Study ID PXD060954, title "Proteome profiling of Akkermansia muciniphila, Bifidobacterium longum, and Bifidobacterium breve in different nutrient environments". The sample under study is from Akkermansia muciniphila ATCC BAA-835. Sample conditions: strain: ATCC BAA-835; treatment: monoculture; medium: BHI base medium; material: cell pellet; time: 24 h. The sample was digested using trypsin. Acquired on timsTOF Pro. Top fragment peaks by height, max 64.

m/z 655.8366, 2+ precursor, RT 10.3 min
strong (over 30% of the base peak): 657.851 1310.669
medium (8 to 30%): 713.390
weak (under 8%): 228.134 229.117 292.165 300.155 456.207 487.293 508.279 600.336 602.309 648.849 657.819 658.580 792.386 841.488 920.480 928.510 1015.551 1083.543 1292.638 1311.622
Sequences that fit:
1. NIYKPEQGSFK: 90%
Chemical formula: C60H91N15O18 | Calculated mass: 1309.6667 Da | Precursor error: -6.1 ppm | Share of listed intensity explained: 27% | Bonds covered: 3 of 10 | Source protein: RNA polymerase, sigma-24 subunit, ECF subfamily (Amuc_1517, B2ULF1) | Taxon: Akkermansia muciniphila | Order taken from the database: N1-I2, P5-K11
Annotation: 228.134: b2; 792.386: y7; 920.480: y8; 1083.543: y9; 1310.669: precursor